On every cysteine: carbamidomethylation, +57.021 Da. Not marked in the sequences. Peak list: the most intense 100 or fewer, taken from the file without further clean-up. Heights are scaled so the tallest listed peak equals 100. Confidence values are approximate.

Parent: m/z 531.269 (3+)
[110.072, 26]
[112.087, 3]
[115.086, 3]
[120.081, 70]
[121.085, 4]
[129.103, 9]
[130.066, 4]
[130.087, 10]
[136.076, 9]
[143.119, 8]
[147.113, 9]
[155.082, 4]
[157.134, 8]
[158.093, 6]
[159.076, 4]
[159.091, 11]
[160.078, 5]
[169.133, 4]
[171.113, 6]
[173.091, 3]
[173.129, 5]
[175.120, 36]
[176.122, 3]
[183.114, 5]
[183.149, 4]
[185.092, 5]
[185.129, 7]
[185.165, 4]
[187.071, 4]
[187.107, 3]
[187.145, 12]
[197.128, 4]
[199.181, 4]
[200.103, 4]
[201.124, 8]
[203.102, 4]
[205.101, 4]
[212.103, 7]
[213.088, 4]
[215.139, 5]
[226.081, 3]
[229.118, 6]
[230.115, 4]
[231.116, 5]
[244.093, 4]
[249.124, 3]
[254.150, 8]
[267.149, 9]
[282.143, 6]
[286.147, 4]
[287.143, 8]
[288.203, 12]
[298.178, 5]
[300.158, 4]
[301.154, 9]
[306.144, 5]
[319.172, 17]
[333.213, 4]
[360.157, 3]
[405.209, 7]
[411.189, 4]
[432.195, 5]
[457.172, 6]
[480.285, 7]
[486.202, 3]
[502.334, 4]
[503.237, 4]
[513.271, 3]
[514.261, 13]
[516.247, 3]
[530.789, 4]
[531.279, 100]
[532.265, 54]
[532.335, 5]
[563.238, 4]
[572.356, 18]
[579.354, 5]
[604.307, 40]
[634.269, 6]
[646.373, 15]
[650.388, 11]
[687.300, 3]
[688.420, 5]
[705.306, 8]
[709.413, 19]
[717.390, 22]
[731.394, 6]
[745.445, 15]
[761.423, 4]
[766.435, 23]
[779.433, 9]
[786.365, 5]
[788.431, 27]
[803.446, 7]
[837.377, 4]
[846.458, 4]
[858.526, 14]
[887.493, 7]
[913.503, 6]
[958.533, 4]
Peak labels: 112.087 [Imm-R-NH3]; 158.093 [y1-NH3]; 175.120 [y1]; 176.122 [y1 iso1]; 205.101 [a2]; 405.209 [y3]; 432.195 [int TAMQ]; 516.247 [y4-NH3]; 563.238 [b5]; 604.307 [y5]; 634.269 [b6]; 687.300 [b7-H2O]; 705.306 [b7]; 717.390 [y6]; 786.365 [b8-H2O]; 788.431 [y7]; 887.493 [y8]; 958.533 [y9]
Top candidate: MTAMQAAVALAQTER
Match confidence: 0.99
Formula: C65H114N20O22S2 | Theoretical neutral mass: 1590.7858 Da | Share of listed intensity explained: 20% | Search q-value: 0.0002 | Protein: dTDP-3-amino-3,6-dideoxy-alpha-D-galactopyranose transaminase (fdtB1, A0ABY3YU53) | Residues: 222-236 | Species: Streptomyces rimosus | Residues the ladder does not order: M1-Q5, A11-Q12, T13-E14

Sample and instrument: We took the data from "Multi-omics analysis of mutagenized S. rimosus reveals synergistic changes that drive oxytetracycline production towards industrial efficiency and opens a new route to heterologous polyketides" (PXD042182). Species of origin: Streptomyces rimosus subsp. rimosus. Experimental condition: material: cells. Digested with trypsin. MS/MS acquired on Q Exactive HF. Fragment peaks have been charge-reduced to 1+ wherever their charge could be determined.